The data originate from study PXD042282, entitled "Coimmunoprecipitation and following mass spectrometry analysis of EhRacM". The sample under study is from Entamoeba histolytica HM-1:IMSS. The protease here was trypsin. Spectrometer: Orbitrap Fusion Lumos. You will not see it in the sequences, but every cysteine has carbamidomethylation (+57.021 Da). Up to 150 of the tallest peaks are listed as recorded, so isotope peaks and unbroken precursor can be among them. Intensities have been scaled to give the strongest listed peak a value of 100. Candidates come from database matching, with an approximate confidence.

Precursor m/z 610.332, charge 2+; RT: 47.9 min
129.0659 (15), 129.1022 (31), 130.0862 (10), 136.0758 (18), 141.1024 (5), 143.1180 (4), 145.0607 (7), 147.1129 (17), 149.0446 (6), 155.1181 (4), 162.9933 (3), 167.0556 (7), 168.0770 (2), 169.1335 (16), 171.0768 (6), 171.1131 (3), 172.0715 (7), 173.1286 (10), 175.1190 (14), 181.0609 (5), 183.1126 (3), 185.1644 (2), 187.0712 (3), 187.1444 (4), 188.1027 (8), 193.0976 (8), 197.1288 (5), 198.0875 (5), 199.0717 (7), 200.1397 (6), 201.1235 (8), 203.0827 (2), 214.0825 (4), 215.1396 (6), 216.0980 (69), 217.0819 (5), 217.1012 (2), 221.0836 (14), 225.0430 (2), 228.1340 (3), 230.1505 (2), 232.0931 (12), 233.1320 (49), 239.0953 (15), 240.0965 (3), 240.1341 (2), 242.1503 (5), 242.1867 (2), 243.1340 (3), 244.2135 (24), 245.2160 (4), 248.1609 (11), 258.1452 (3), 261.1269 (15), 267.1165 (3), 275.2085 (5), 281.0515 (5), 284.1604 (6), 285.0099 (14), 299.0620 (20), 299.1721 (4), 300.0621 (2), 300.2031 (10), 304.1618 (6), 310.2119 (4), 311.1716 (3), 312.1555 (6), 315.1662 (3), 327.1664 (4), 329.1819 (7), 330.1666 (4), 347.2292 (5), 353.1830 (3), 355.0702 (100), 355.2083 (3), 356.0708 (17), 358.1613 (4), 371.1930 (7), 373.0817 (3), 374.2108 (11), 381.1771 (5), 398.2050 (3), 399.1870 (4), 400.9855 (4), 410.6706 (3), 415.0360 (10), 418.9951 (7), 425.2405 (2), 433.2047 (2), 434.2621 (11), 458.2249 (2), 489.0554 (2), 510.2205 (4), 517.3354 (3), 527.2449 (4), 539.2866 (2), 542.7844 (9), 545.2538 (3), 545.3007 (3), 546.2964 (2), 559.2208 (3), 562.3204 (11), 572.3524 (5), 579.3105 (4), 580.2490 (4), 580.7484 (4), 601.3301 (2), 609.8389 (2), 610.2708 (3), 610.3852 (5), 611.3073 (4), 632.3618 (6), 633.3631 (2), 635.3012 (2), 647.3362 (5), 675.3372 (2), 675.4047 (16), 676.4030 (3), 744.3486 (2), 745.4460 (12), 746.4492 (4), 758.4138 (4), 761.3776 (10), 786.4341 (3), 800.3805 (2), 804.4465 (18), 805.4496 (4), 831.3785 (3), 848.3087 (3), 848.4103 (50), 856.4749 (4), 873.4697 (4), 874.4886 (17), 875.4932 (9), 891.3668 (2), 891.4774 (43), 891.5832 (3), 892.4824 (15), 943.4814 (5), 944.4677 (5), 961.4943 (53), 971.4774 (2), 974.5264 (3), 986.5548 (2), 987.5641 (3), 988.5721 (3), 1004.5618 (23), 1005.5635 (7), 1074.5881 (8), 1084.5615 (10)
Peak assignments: [(147.1129, "y(1)"), (248.1609, "y(2)"), (347.2292, "y(3)"), (434.2621, "y(4)"), (562.3204, "y(5)"), (675.4047, "y(6)"), (804.4465, "y(7)"), (891.4774, "y(8)"), (1004.5618, "y(9)"), (216.0980, "b(2)"), (329.1819, "b(3)"), (545.2538, "b(5)"), (129.1022, "y(1)-H2O"), (130.0862, "y(1)-NH3"), (230.1505, "y(2)-H2O"), (786.4341, "y(7)-H2O"), (873.4697, "y(8)-H2O"), (986.5548, "y(9)-H2O"), (198.0875, "b(2)-H2O"), (199.0717, "b(2)-NH3"), (311.1716, "b(3)-H2O"), (312.1555, "b(3)-NH3"), (398.2050, "b(4)-H2O"), (399.1870, "b(4)-NH3"), (527.2449, "b(5)-H2O"), (188.1027, "a(2)"), (601.3301, "p-H2O(2+)"), (315.1662, "internal NLS"), (330.1666, "internal LSE"), (353.1830, "internal EIQ-H2O"), (371.1930, "internal EIQ"), (458.2249, "internal SEIQ"), (217.1012, "b(2) isotope"), (676.4030, "y(6) isotope"), (805.4496, "y(7) isotope"), (892.4824, "y(8) isotope"), (987.5641, "y(9)-H2O isotope"), (988.5721, "y(9)-H2O 2nd isotope"), (1005.5635, "y(9) isotope")]
Possible identities:
- TNLSEIQSVTK: 0.99
Modified residues: none
Matched intensity: 30%
Bonds covered: 9 of 10
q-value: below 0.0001
Protein: Uncharacterized protein (EHI_013240, C4LX90)
Location: 281-291
Species: Entamoeba histolytica
Measured neutral mass: 1218.649 Da
Order not shown by the fragments: T1-N2
Further peaks fit a co-eluting peptide: M[Oxidation]ILSNTLEER/2 at m/z 611.31, with y(1) 175.1190, b(2) 261.1269, y(2) 304.1618, b(3) 374.2108, y(3) 433.2047, y(5) 647.3362, y(6) 761.3776, y(7) 848.4103, y(8) 961.4943